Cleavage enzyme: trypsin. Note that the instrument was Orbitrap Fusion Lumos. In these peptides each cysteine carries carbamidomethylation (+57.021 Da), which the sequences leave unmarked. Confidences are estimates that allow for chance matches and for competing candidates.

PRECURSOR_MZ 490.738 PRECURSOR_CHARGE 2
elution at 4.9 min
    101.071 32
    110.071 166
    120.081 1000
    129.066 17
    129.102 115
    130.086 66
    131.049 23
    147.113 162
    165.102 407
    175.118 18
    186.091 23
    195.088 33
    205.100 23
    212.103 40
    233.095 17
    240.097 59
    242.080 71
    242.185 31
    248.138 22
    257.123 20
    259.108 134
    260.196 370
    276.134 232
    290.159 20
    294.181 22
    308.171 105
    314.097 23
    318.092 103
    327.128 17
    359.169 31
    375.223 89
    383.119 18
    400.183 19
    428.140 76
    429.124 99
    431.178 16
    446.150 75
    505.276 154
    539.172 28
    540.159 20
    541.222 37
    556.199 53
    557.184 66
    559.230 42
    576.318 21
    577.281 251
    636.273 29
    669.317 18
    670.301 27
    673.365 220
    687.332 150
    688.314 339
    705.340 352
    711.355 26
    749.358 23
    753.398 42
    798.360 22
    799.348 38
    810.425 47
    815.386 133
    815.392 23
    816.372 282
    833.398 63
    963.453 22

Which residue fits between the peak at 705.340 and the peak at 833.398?
It works out to 128.058, which fits glutamine (Q) (residue mass 128.059).

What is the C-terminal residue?
Lysine, K.

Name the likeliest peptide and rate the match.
{"FQQSDDLK": "high"}

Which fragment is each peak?
* 101.071 = Q immonium
* 120.081 = F immonium
* 129.102 = y1-H2O
* 130.086 = y1-NH3
* 147.113 = y1
* 242.185 = y2-H2O
* 248.138 = a2
* 257.123 = int QQ
* 259.108 = b2-NH3
* 260.196 = y2
* 276.134 = b2
* 318.092 = int SDD
* 375.223 = y3
* 431.178 = int SDDL
* 446.150 = int QSDD
* 577.281 = y5
* 687.332 = y6-H2O
* 688.314 = y6-NH3
* 705.340 = y6
* 815.392 = y7-H2O
* 816.372 = y7-NH3
* 833.398 = y7

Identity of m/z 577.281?
Ion: y5. m/z: 577.281. Corresponds to the last 5 residues (SDDLK), charge 1+.

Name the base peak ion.
m/z: 120.081 | Ion: F immonium | Description: the immonium ion of phenylalanine

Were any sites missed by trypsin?
There are none.

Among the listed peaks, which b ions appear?
b2.